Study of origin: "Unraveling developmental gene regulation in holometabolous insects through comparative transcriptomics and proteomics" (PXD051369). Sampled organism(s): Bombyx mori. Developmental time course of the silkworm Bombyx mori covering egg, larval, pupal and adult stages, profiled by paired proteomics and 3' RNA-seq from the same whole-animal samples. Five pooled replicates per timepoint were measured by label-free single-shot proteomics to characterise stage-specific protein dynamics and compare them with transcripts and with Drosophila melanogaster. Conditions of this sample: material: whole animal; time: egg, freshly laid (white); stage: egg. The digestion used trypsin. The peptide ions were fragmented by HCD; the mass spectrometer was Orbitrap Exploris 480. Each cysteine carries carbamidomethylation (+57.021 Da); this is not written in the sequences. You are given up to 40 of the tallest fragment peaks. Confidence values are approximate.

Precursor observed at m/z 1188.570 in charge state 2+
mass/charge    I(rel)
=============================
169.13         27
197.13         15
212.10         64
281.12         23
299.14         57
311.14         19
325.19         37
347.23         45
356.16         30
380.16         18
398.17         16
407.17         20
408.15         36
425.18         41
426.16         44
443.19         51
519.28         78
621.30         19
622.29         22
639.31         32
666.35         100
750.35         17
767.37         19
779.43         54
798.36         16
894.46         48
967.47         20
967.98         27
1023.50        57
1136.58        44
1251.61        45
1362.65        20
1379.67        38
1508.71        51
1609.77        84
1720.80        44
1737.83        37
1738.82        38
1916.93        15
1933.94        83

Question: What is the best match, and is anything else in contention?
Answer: SGPNSPVQTEQDIEDIFGDSLK (firm)

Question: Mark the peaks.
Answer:
347.23 y3 +SLK
519.28 y5 +GD
666.35 y6 +F
779.43 y7 +I
894.46 y8 +D
1023.50 y9 +E
1136.58 y10 +I
1251.61 y11 +D
1379.67 y12 +Q
1508.71 y13 +E
1609.77 y14 +T
1737.83 y15 +Q
1933.94 y17 +PV
967.47 y17^2+
356.16 b4
443.19 b5 +S
639.31 b7 +PV
767.37 b8 +Q
1362.65 y12-NH3
1720.80 y15-NH3
1916.93 y17-NH3
425.18 b5-H2O
426.16 b5-NH3
621.30 b7-H2O
622.29 b7-NH3
750.35 b8-NH3
169.13 int. PV-CO
197.13 int. PV
212.10 int. PN
281.12 int. PNS-H2O
299.14 int. PNS
325.19 int. PVQ
967.98 y17^2+ isotope

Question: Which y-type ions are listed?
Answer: y3, y5, y6, y7, y8, y9, y10, y11, y12, y13, y14, y15 and y17.

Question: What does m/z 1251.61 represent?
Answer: That peak, m/z 1251.61, is y11: the last 11 residues (DIEDIFGDSLK), charge 1+.